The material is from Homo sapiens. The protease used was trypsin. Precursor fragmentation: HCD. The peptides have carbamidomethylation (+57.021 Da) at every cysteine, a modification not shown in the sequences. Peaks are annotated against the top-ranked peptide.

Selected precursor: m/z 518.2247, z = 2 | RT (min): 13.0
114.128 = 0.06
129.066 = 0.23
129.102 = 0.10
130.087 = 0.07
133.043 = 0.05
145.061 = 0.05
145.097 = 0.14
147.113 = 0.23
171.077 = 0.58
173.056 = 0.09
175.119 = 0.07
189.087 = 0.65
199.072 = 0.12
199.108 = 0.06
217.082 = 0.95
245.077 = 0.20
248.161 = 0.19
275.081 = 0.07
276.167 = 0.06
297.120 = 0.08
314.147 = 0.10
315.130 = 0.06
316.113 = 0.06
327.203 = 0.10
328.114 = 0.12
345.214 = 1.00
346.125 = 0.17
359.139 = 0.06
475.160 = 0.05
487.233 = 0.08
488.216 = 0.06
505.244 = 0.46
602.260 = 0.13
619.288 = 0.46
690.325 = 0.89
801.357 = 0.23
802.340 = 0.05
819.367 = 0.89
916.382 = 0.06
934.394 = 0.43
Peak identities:
| m/z | ion |
|---|---|
| 147.113 | y1 |
| 248.161 | y2 |
| 345.214 | y3 |
| 505.244 | y4 |
| 619.288 | y5 |
| 690.325 | y6 |
| 819.367 | y7 |
| 934.394 | y8 |
| 217.082 | b2 |
| 346.125 | b3 |
| 129.102 | y1-H2O |
| 130.087 | y1-NH3 |
| 327.203 | y3-H2O |
| 487.233 | y4-H2O |
| 488.216 | y4-NH3 |
| 602.260 | y5-NH3 |
| 801.357 | y7-H2O |
| 802.340 | y7-NH3 |
| 916.382 | y8-H2O |
| 199.072 | b2-H2O |
| 328.114 | b3-H2O |
| 189.087 | a2 |
| 199.108 | PT internal |
| 245.077 | DE internal |
| 275.081 | NC internal |
| 297.120 | EAN-H2O internal |
| 315.130 | EAN internal |
| 316.113 | DEA internal |
| 359.139 | CPT internal |
| 475.160 | EANC internal |
| 133.043 | Imm-C(cam) |
Putative IDs:
1) TDEANCPTK: 0.99
Modifications: only the fixed ones; Error: +0.9 ppm; Backbone bonds with an ion: 8 of 8; Source protein: Basement membrane-specific heparan sulfate proteoglycan core protein (HSPG2, P98160); Residues whose order the peaks leave open: none